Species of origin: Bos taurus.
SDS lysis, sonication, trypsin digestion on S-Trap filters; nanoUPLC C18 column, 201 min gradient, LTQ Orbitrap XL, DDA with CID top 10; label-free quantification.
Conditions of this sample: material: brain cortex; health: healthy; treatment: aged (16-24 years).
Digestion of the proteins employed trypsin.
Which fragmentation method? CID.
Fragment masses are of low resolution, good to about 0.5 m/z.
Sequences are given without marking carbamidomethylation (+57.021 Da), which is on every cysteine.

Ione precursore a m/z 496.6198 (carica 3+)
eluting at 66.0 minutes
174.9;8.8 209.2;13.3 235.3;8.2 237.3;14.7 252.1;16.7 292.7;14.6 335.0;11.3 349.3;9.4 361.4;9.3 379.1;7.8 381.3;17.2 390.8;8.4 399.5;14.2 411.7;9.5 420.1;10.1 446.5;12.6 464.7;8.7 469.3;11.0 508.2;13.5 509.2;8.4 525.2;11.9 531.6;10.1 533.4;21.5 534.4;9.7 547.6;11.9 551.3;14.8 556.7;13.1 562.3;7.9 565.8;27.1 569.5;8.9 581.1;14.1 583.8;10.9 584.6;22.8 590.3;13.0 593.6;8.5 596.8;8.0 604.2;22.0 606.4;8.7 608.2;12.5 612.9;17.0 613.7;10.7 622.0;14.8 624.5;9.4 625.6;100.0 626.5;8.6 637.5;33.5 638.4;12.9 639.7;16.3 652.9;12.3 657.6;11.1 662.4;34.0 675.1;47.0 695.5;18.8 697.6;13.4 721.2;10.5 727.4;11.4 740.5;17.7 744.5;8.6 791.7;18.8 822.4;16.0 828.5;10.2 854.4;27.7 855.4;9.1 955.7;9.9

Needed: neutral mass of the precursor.
It is 1486.838 Da, since (m/z − 1.00728) × 3 gives that value.

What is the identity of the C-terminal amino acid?
K, that is, lysine.

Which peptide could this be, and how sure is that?
ALRKDIEESSLVK
Confidence in the match: firm, 99%

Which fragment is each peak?
y4 = 446.5 | y5 = 533.4 | y6 = 662.4 | y7 = 791.7 | b5 = 584.6 | b6 = 697.6 | b6(2+) = 349.3 | b8 = 955.7 | b11(2+) = 622.0 | y5+i = 534.4

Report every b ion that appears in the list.
b5, b6, b8 and b11.

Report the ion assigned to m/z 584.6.
m/z 584.6 is due to b5, that is, the first 5 residues (ALRKD), charge 1+.

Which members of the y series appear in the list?
y4, y5, y6 and y7.